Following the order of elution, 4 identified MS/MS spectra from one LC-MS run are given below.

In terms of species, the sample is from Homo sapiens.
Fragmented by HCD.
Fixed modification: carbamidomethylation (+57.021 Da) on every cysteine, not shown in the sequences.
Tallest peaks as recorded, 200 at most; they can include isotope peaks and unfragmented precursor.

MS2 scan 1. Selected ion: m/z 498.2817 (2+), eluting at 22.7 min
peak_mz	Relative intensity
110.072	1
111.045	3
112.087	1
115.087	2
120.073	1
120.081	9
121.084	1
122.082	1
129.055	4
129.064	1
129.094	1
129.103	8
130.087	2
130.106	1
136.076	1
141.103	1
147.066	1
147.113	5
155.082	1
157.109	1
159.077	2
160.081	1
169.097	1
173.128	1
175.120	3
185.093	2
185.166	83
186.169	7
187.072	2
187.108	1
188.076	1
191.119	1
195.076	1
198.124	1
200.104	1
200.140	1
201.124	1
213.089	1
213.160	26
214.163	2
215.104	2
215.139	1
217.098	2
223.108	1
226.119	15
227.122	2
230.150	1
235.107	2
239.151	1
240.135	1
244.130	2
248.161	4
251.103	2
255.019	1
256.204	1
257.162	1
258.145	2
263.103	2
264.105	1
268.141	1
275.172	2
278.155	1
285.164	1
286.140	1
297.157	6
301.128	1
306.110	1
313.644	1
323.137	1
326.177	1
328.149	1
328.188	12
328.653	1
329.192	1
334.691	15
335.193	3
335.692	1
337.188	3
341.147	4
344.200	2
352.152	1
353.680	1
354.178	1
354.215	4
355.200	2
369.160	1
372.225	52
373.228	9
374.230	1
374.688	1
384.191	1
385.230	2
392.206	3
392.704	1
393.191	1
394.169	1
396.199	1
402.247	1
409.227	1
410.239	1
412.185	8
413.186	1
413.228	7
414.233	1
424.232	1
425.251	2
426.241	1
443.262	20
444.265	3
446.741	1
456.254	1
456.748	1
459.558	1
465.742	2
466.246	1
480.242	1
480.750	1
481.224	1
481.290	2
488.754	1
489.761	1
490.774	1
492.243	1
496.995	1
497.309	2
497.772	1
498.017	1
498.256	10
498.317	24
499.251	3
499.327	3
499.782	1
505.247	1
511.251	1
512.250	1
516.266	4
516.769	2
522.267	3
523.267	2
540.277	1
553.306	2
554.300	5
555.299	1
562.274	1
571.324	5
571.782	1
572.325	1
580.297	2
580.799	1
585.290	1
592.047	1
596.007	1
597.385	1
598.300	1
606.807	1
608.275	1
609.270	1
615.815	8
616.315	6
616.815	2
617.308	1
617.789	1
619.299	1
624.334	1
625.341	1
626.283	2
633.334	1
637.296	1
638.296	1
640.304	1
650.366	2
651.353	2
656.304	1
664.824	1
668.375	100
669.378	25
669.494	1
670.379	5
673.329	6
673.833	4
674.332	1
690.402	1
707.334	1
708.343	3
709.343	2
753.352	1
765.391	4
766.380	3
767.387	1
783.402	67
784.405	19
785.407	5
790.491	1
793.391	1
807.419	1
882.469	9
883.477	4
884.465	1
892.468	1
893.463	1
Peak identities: y1-H2O at 129.103; y1-NH3 at 130.087; y1-H2O iso1 at 130.106; int AP-CO at 141.103; y1 at 147.113; int AP at 169.097; int DP-CO at 185.093; a2 at 185.166; a2 iso1 at 186.169; int VD-CO at 187.108; int PQ-CO at 198.124; int QA at 200.104; int DP at 213.089; b2 at 213.160; b2 iso1 at 214.163; int VD at 215.104; int PQ at 226.119; int PQ iso1 at 227.122; y2-H2O at 257.162; y2-NH3 at 258.145; y2 at 275.172; int PQA at 297.157; y6-NH3(2+) at 326.177; b3 at 328.188; b3 iso1 at 329.192; y6(2+) at 334.691; y6(2+) iso1 at 335.193; y6(2+) iso2 at 335.692; int DPQ at 341.147; y3-H2O at 354.215; y3-NH3 at 355.200; y3 at 372.225; y3 iso1 at 373.228; y3 iso2 at 374.230; y7(2+) at 392.206; y7(2+) iso1 at 392.704; int DPQA at 412.185; int DPQA iso1 at 413.186; y4-H2O at 425.251; y4 at 443.262; y4 iso1 at 444.265; int PQAPQ at 522.267; int PQAPQ iso1 at 523.267; y5-NH3 at 554.300; y5-NH3 iso1 at 555.299; y5 at 571.324; y5 iso1 at 572.325; b6 at 624.334; b6 iso1 at 625.341; y6-NH3 at 651.353; y6 at 668.375; y6 iso1 at 669.378; y6 iso2 at 670.379; y7-H2O at 765.391; y7-NH3 at 766.380; y7-NH3 iso1 at 767.387; y7 at 783.402; y7 iso1 at 784.405; y7 iso2 at 785.407; y8 at 882.469; y8 iso1 at 883.477
Best match: LVDPQAPQK (confidence 0.99)
Molecular formula: C44H74N12O14
Calculated mass: 994.5447 Da
Measured neutral mass: 994.549 Da

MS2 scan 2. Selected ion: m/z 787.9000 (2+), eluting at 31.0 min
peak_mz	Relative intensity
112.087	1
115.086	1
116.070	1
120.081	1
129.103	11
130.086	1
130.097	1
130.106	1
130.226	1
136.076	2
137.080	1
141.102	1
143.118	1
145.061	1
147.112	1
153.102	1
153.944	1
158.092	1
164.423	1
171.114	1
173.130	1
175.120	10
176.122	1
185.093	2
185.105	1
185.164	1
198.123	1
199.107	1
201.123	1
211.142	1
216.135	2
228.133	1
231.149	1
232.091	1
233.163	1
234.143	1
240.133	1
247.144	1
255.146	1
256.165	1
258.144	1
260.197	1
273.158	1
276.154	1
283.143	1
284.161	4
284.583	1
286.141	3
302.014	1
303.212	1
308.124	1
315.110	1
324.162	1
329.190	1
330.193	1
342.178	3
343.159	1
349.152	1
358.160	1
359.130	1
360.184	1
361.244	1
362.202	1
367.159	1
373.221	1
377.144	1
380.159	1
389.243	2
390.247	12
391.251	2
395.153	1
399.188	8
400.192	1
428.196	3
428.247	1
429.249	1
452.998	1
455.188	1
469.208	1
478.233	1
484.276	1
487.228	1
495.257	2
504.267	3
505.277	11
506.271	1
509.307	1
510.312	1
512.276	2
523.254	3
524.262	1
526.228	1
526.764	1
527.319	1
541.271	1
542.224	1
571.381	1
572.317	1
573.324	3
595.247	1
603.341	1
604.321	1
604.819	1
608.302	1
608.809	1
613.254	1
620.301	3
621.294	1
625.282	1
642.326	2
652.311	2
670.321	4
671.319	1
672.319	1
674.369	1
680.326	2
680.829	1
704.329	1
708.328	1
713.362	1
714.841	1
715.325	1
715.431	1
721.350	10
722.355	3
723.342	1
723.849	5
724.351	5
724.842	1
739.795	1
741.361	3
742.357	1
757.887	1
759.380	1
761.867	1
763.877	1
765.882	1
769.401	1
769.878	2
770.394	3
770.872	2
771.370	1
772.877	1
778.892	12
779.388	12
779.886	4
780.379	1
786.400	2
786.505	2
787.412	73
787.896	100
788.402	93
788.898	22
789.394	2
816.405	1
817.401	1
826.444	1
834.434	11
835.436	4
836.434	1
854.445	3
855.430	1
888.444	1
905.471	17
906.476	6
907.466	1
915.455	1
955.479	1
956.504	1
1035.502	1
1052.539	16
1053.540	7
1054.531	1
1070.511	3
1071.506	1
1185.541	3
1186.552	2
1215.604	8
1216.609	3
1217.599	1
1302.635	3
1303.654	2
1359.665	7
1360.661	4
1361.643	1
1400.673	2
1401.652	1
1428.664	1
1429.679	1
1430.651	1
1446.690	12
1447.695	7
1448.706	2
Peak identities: R-NH3 immonium at 112.087; F immonium at 120.081; Y immonium at 136.076; Y immonium iso1 at 137.080; int SG at 145.061; y1-NH3 at 158.092; y1 at 175.120; y1 iso1 at 176.122; b2-H2O at 198.123; b2-NH3 at 199.107; b2 at 216.135; int SGS at 232.091; b3-H2O at 255.146; b3 at 273.158; y2 at 303.212; int GSY at 308.124; b4-H2O at 342.178; b4-NH3 at 343.159; y3-NH3 at 373.221; y3 at 390.247; y3 iso1 at 391.251; int SYFA at 469.208; a5 at 495.257; y4 at 505.277; b5 at 523.254; b5 iso1 at 524.262; y10(2+) at 608.302; y10(2+) iso1 at 608.809; y5 at 620.301; a6 at 642.326; b6-H2O at 652.311; b6 at 670.321; b6 iso1 at 671.319; b6 iso2 at 672.319; y12(2+) at 680.326; y12(2+) iso1 at 680.829; y6-NH3 at 704.329; a7 at 713.362; y13-H2O(2+) at 714.841; y6 at 721.350; y6 iso1 at 722.355; b7-H2O at 723.342; y13(2+) at 723.849; y13(2+) iso1 at 724.351; b7 at 741.361; precursor-H2O(2+) at 778.892; precursor-H2O(2+) iso1 at 779.388; precursor-H2O(2+) iso2 at 779.886; precursor(2+) at 787.896; precursor(2+) iso1 at 788.402; precursor(2+) iso2 at 788.898; precursor(2+) iso3 at 789.394; y7-NH3 at 817.401; a8 at 826.444; y7 at 834.434; y7 iso1 at 835.436; y7 iso2 at 836.434; b8 at 854.445; y8-NH3 at 888.444; y8 at 905.471; y8 iso1 at 906.476; y9 at 1052.539; y9 iso1 at 1053.540; b10 at 1070.511; b10 iso1 at 1071.506; b11 at 1185.541; b11 iso1 at 1186.552; y10 at 1215.604; y10 iso1 at 1216.609; y11 at 1302.635; y12 at 1359.665; y12 iso1 at 1360.661; b13 at 1400.673; y13 at 1446.690; y13 iso1 at 1447.695; y13 iso2 at 1448.706
Best match: KSGSYFALTDDSKR (confidence 0.99)
Molecular formula: C68H107N19O24
Calculated mass: 1573.7736 Da
Measured neutral mass: 1573.785 Da

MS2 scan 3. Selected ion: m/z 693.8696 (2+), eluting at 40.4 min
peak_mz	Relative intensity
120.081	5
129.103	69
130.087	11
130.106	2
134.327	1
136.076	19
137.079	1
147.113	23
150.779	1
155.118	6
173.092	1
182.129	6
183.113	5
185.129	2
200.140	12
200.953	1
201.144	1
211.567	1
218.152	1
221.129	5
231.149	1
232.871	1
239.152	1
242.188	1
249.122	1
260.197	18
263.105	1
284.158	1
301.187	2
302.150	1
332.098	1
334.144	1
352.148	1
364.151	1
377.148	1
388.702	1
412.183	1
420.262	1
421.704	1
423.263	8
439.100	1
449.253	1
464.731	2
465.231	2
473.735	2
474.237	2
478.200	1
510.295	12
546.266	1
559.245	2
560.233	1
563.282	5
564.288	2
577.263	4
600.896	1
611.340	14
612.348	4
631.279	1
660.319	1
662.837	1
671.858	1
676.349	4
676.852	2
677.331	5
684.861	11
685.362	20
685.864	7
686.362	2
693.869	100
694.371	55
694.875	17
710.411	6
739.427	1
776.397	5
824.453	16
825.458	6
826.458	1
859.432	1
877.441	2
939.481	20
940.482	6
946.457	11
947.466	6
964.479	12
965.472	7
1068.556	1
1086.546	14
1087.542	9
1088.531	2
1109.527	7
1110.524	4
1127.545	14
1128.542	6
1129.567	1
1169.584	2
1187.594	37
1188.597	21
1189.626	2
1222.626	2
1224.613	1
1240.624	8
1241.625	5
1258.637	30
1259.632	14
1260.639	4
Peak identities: F immonium at 120.081; y1-H2O at 129.103; y1-NH3 at 130.087; y1-H2O iso1 at 130.106; Y immonium at 136.076; Y immonium iso1 at 137.079; y1 at 147.113; int AT at 173.092; b2-H2O at 182.129; b2-NH3 at 183.113; b2 at 200.140; b2 iso1 at 201.144; int TF-CO at 221.129; y2-H2O at 242.188; int TF at 249.122; y2 at 260.197; int FD at 263.105; b3-NH3 at 284.158; b3 at 301.187; int TSY at 352.148; int TFD at 364.151; int FDN at 377.148; b7(2+) at 388.702; y3 at 423.263; b9-H2O(2+) at 473.735; b9-H2O(2+) iso1 at 474.237; y4 at 510.295; b5 at 563.282; b5 iso1 at 564.288; y5 at 611.340; y5 iso1 at 612.348; b6 at 677.331; precursor-H2O(2+) at 684.861; precursor-NH3(2+) at 685.362; precursor-NH3(2+) iso1 at 685.864; precursor-NH3(2+) iso2 at 686.362; precursor(2+) at 693.869; precursor(2+) iso1 at 694.371; precursor(2+) iso2 at 694.875; y6 at 710.411; b7 at 776.397; y7 at 824.453; y7 iso1 at 825.458; y7 iso2 at 826.458; b8-H2O at 859.432; b8 at 877.441; y8 at 939.481; y8 iso1 at 940.482; b9-H2O at 946.457; b9-H2O iso1 at 947.466; b9 at 964.479; y9 at 1086.546; y9 iso1 at 1087.542; b10-H2O at 1109.527; b10-H2O iso1 at 1110.524; b10 at 1127.545; b10 iso1 at 1128.542; y10-H2O at 1169.584; y10 at 1187.594; y10 iso1 at 1188.597; b11-H2O at 1222.626; b11 at 1240.624; b11 iso1 at 1241.625; y11 at 1258.637; y11 iso1 at 1259.632; y11 iso2 at 1260.639
Best match: KATFDNVTSYLK (confidence 0.99)
Molecular formula: C63H99N15O20
Calculated mass: 1385.7191 Da
Measured neutral mass: 1385.725 Da

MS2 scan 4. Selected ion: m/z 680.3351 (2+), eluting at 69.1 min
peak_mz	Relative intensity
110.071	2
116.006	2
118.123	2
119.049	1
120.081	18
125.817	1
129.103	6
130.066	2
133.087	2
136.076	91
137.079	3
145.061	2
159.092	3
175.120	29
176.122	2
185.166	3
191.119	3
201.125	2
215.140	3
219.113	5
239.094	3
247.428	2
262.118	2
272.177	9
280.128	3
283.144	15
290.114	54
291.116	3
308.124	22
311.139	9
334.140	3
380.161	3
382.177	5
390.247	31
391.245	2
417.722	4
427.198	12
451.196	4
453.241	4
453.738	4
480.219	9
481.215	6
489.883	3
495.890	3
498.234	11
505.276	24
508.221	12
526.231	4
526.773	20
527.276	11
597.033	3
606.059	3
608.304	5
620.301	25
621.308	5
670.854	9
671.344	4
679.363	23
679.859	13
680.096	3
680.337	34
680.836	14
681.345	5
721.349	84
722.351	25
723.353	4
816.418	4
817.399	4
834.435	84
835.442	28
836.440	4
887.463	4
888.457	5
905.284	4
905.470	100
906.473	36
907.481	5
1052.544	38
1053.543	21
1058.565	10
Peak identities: F immonium at 120.081; Y immonium at 136.076; Y immonium iso1 at 137.079; b2 at 145.061; y1 at 175.120; y1 iso1 at 176.122; int FA-CO at 191.119; int LT at 215.140; int FA at 219.113; a3 at 280.128; int YF-CO at 283.144; b3-H2O at 290.114; b3-H2O iso1 at 291.116; b3 at 308.124; int YF at 311.139; int YFA at 382.177; y3 at 390.247; y7(2+) at 417.722; y8(2+) at 453.241; y8(2+) iso1 at 453.738; a5 at 498.234; y4 at 505.276; b5-H2O at 508.221; b5 at 526.231; y9(2+) at 526.773; y9(2+) iso1 at 527.276; y10(2+) at 608.304; y5 at 620.301; y5 iso1 at 621.308; precursor(2+) at 680.337; precursor(2+) iso1 at 680.836; y6 at 721.349; y6 iso1 at 722.351; y6 iso2 at 723.353; y7-H2O at 816.418; y7-NH3 at 817.399; y7 at 834.435; y7 iso1 at 835.442; y7 iso2 at 836.440; y8-H2O at 887.463; y8 at 905.470; y8 iso1 at 906.473; y8 iso2 at 907.481; y9 at 1052.544; y9 iso1 at 1053.543
Best match: GSYFALTDDSKR (confidence 0.99)
Molecular formula: C59H90N16O21
Calculated mass: 1358.6466 Da
Measured neutral mass: 1358.656 Da